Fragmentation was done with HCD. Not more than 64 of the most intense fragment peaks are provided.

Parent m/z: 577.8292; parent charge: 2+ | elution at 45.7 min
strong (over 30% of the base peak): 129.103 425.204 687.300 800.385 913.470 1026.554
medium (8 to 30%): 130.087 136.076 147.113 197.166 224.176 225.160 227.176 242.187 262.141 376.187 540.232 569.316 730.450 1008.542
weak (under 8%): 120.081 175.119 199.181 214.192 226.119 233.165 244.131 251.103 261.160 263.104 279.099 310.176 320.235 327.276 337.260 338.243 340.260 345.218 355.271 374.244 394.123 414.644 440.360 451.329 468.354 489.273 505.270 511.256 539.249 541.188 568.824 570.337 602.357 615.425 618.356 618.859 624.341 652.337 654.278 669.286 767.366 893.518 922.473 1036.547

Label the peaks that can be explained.
y(1) +K 147.113, y(2) +D 262.141, y(3) +Y 425.204, y(4) +D 540.232, y(5) +F 687.300, y(6) +L 800.385, y(7) +L 913.470, y(8) +L 1026.554, b(2) +KL 242.187, b(3) +L 355.271, b(4) +L 468.354, b(5) +F 615.425, b(6) +D 730.450, b(7) +Y 893.518, b(8) +D 1008.542, y(1)-H2O 129.103, y(1)-NH3 130.087, y(2)-H2O 244.131, y(5)-H2O 669.286, y(8)-NH3++ 505.270, b(2)-H2O 224.176, b(2)-NH3 225.160, b(3)-H2O 337.260, b(3)-NH3 338.243, b(4)-NH3 451.329, a(2) 214.192, a(3) 327.276, a(4) 440.360, precursor-H2O++ 568.824, precursor-NH3++ 569.316, int. LL-CO 199.181, int. LL 227.176, int. LF-CO 233.165, int. DY-CO 251.103, int. LF 261.160, int. FD 263.104, int. DY 279.099, int. LLL 340.260, int. LLF 374.244, int. LFD 376.187, int. DYD 394.123, int. LLFD 489.273, int. LFDY 539.249, Imm-F 120.081, Imm-Y 136.076

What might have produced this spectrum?
KLLLFDYDK
How sure: 99%

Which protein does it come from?
Ubiquitin-like modifier-activating enzyme 5 (UBA5, Q9GZZ9), residues 99 to 107.